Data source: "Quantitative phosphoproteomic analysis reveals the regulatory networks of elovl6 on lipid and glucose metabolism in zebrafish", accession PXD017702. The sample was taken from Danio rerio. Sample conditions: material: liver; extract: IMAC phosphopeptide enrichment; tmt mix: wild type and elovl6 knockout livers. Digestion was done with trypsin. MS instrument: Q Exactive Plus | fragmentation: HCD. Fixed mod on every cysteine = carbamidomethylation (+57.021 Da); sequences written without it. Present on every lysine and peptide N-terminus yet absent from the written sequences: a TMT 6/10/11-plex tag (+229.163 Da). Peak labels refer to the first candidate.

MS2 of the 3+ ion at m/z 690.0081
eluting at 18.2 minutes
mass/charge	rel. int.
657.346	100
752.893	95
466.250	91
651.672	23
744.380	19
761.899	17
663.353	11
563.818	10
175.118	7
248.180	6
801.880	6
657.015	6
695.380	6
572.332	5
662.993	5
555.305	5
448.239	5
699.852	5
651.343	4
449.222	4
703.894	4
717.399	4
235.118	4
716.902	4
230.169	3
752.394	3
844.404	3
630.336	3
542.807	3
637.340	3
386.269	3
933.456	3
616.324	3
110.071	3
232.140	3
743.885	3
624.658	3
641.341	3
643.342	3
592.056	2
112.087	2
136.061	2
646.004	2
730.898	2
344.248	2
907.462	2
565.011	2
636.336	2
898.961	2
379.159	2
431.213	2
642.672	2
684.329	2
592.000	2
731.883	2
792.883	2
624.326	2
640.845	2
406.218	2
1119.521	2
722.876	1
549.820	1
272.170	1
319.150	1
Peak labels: 175.118 [y(1) +R], 232.140 [y(2) +G], 466.250 [y(4) +PH], 386.269 [b(1) +R], 572.332 [b(3) +GE], 563.818 [b(8) 2+], 801.880 [b(12) 2+], 448.239 [y(4)-H2O], 449.222 [y(4)-NH3], 844.404 [y(8)-H3PO4], 699.852 [y(13)-H3PO4 2+], 555.305 [b(3)-NH3], 695.380 [b(11)-H3PO4 2+], 752.893 [b(12)-H3PO4 2+], 792.883 [b(12)-H2O 2+], 657.346 [p-H3PO4 3+], 684.329 [p-NH3 3+], 235.118 [int(PH)], 110.071 [H immonium], 112.087 [R-NH3 immonium], 230.169 [whole tag]
Call: RGEPFGPRPPS(+79.97)DPHGR
Chance of being right: 90%
Monoisotopic mass: 2067.0003 Da; Precursor error: +1.1 ppm; Matched intensity: 67%; Cleavages seen: 6 of 15; Taxon: Danio rerio; Observed mass: 2067.002 Da; Residues whose order the peaks leave open: G2-E3, P4-R8, P9-D12, P13-H14